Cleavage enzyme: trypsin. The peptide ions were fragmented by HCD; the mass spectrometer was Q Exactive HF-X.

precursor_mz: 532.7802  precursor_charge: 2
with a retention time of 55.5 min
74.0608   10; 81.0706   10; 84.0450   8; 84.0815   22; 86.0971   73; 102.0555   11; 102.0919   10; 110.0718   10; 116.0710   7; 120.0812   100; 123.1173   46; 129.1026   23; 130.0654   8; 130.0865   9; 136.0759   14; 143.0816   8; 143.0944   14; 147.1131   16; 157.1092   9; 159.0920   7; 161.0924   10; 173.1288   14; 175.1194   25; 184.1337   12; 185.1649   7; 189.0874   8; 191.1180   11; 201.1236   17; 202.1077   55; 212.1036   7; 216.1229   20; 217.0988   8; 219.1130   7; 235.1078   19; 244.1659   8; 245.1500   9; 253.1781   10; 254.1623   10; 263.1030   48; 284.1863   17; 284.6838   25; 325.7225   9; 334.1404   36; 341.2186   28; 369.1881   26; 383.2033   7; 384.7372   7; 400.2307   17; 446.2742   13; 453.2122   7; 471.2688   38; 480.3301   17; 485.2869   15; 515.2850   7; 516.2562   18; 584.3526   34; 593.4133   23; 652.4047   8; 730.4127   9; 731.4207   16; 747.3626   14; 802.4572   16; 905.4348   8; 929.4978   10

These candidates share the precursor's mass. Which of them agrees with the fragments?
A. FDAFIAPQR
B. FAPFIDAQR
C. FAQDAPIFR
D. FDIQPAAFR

It is A, FDAFIAPQR. Matched b and y ions per candidate: 8 for A, 2 for B, 2 for C and 3 for D.

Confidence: near certain
Peak labels: 84.0450 (immonium Q-NH3), 86.0971 (immonium L/I), 120.0812 (immonium F), 157.1092 (y1-H2O), 175.1194 (y1), 235.1078 (a2), 263.1030 (b2), 334.1404 (b3), 383.2033 (y3-NH3), 400.2307 (y3), 471.2688 (y4), 584.3526 (y5), 731.4207 (y6), 802.4572 (y7)